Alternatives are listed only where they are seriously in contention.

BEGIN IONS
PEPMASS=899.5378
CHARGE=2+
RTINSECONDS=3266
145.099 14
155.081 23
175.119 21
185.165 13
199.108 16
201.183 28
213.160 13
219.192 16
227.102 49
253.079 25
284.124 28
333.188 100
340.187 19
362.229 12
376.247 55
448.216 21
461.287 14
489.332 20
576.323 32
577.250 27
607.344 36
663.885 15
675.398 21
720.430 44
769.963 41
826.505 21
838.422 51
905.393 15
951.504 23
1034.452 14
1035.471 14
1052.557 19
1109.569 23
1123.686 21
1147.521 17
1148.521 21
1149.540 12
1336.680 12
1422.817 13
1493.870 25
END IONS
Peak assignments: 1123.686 y11; 1422.817 y14; 376.247 b1; 489.332 b2; 675.398 b4; 607.344 b9^2+; 663.885 b10^2+; 720.430 b11^2+; 769.963 b12^2+; 826.505 b13^2+
Assignment: [iTRAQ8plex]-ALADLGRPDILVIAG (prob. 0.99)
Elemental formula: C74[13C]7H140N21[15N]O23; Mass error: -3.1 ppm; Intensity explained: 29%; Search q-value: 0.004; Source protein: methylmalonyl-CoA mutase (C7M84_024144, A0A423U1T5); Measured neutral mass: 1797.061 Da; Stretches of unproven order: A3-D4, L5-D9, A14-G15

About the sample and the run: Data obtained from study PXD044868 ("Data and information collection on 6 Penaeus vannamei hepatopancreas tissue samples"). The specimen is from Penaeus vannamei. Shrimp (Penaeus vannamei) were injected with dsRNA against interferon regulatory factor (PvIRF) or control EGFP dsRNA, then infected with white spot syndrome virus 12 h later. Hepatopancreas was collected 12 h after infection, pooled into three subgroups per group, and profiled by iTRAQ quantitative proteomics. Sample details: material: hepatopancreas; treatment: white spot syndrome virus infection; time: 12 h post infection. Digestion was done with trypsin. The instrument used was Q Exactive HF.